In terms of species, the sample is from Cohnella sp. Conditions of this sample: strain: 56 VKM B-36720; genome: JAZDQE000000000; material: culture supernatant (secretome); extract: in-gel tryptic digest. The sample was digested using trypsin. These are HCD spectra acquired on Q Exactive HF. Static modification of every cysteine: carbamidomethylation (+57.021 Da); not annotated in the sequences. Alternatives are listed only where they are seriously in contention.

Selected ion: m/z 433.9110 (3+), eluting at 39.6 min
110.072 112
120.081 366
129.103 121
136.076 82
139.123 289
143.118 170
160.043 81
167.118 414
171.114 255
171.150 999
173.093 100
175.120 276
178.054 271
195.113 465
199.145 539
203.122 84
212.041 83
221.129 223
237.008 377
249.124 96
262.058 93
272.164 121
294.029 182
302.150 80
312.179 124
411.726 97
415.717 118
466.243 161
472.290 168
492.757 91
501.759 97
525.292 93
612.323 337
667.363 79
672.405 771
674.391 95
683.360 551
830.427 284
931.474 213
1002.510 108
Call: VVVATFASNVHR
Match confidence: confident
Close rivals: none close
Mass error: +1.3 ppm
Explained intensity: 57%
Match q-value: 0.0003
Observed mass: 1298.711 Da
Order taken from the database: N9-V10
Assignments:
110.072 112 immonium H
120.081 366 immonium F
129.103 121 ?
136.076 82 ?
139.123 289 ?
143.118 170 int(VA-CO)
160.043 81 ?
167.118 414 ?
171.114 255 int(VA)
171.150 999 a2
173.093 100 int(AT)
175.120 276 y1
178.054 271 ?
195.113 465 ?
199.145 539 b2
203.122 84 ?
212.041 83 ?
221.129 223 int(TF-CO)
237.008 377 ?
249.124 96 int(TF)
262.058 93 ?
272.164 121 ?
294.029 182 ?
302.150 80 ?
312.179 124 y2
411.726 97 ?
415.717 118 y7 2+
466.243 161 y8 2+
472.290 168 ?
492.757 91 y9-H2O 2+
501.759 97 y9 2+
525.292 93 y4
612.323 337 y5
667.363 79 ?
672.405 771 ?
674.391 95 ?
683.360 551 y6
830.427 284 y7
931.474 213 y8
1002.510 108 y9